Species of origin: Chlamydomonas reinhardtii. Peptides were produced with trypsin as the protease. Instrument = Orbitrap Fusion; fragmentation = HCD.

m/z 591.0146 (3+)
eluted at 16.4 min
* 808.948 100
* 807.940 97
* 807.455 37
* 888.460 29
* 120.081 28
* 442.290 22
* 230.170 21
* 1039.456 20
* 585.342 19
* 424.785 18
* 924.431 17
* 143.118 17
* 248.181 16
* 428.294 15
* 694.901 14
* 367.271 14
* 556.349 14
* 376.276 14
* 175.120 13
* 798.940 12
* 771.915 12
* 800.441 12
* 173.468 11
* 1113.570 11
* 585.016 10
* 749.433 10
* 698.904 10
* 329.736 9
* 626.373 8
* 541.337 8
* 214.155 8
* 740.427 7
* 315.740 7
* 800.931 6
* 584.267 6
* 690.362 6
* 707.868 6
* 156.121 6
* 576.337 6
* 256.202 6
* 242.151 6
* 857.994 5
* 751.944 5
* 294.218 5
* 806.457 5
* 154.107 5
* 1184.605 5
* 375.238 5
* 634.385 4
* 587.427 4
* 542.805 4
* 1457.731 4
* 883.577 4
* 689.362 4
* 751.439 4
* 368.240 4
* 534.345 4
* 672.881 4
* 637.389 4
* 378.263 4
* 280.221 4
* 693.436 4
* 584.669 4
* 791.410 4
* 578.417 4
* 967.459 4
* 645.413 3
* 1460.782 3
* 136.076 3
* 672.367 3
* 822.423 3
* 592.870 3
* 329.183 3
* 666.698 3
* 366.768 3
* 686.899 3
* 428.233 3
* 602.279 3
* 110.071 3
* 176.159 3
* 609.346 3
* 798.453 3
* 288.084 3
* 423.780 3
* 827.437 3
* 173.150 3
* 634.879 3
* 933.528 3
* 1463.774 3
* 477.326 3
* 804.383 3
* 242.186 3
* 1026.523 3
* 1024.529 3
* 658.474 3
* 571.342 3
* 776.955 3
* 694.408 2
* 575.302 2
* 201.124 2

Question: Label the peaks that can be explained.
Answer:
175.120  y1
375.238  y3
690.362  y5
791.410  y6
888.460  y7
1113.570  y9
1184.605  y10
587.427  b1
294.218  b1²⁺
658.474  b2
329.736  b2²⁺
378.263  b3²⁺
883.577  b4
442.290  b4²⁺
541.337  b6²⁺
634.385  b7²⁺
698.904  b8²⁺
749.433  b9²⁺
740.427  b9-H2O²⁺
585.016  parent-H2O³⁺
585.342  parent-NH3³⁺
230.170  whole tag

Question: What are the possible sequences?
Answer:
  (+229.16)-K(+229.16)APQPTWETVR | 0.99

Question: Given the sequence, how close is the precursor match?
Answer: The calculated m/z is 591.0137, so the error is +1.5 ppm.

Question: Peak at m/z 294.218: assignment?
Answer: At m/z 294.218 the ion is b1²⁺, which denotes the first residue (K), charge 2+.

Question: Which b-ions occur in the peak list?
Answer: b1, b2, b3, b4, b6, b7, b8 and b9.

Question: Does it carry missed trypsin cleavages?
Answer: The number of missed sites is 1: after K1.